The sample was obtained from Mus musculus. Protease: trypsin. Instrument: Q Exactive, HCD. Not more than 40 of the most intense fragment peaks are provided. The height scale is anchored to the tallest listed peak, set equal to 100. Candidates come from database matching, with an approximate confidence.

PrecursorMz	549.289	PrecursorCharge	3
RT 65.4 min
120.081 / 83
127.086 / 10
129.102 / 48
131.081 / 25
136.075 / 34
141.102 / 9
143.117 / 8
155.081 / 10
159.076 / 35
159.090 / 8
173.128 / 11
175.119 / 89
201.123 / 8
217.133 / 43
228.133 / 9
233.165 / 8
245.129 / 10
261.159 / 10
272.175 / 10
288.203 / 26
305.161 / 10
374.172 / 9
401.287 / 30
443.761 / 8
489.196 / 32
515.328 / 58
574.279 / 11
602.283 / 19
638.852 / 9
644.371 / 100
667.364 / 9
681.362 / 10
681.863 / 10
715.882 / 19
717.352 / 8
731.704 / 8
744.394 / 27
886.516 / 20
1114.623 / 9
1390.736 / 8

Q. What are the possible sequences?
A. TGPFEDLK[GG]ENLIR
ID confidence: 99%

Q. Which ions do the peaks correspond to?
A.
m/z 120.081: F immonium
m/z 127.086: internal GP-28
m/z 131.081: a2
m/z 155.081: internal GP
m/z 159.076: b2
m/z 175.119: y1
m/z 217.133: internal PF-28
m/z 228.133: a3
m/z 245.129: internal PF
m/z 288.203: y2
m/z 374.172: internal PFE
m/z 401.287: y3
m/z 443.761: y6^2
m/z 489.196: internal PFED
m/z 515.328: y4
m/z 602.283: internal PFEDL
m/z 644.371: y5
m/z 744.394: y11^2
m/z 886.516: y6
m/z 1114.623: y8
m/z 1390.736: y10

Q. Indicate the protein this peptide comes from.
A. Tyrosine-protein kinase SYK (Syk, P48025), residues 116 to 128.

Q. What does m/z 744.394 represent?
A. m/z 744.394 is y11^2: the last 11 residues (PFEDLKENLIR), charge 2+.

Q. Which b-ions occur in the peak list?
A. b2.

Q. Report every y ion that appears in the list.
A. y1, y2, y3, y4, y5, y6, y8, y10 and y11.